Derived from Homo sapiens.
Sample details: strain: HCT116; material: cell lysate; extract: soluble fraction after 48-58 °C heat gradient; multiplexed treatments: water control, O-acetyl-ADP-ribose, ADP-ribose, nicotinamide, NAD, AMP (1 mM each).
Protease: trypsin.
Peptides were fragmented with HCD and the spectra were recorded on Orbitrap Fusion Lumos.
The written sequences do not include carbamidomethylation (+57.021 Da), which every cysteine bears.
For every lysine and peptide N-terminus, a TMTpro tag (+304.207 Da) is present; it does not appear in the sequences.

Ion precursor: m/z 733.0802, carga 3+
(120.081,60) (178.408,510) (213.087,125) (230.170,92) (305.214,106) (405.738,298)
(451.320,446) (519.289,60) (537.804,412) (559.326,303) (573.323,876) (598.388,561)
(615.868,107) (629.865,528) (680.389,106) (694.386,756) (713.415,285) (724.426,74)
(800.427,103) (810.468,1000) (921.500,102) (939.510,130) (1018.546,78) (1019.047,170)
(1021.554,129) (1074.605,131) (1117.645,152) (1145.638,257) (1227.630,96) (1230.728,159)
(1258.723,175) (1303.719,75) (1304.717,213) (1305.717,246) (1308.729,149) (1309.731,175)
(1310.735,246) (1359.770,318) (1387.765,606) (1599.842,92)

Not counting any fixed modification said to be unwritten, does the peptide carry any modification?
The answer is no.

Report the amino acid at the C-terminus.
That is lysine (K).

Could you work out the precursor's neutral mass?
It comes to 2196.219 Da, via (m/z − 1.00728) × 3.

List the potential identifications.
PRPAFSNALEPDFK (confidence 0.99)

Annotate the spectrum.
- y1, 451.320
- y2, 598.388
- y3, 713.415
- y4, 810.468
- y4^2+, 405.738
- y5, 939.510
- b7, 1074.605
- b7^2+, 537.804
- b8, 1145.638
- b8^2+, 573.323
- b9, 1258.723
- b9^2+, 629.865
- b10, 1387.765
- b10^2+, 694.386
- b12, 1599.842
- b12^2+, 800.427
- y5-H2O, 921.500
- a8, 1117.645
- a9, 1230.728
- a10, 1359.770
- internal PD, 213.087
- imm F, 120.081
- intact tag, 305.214

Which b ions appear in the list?
b7, b8, b9, b10 and b12.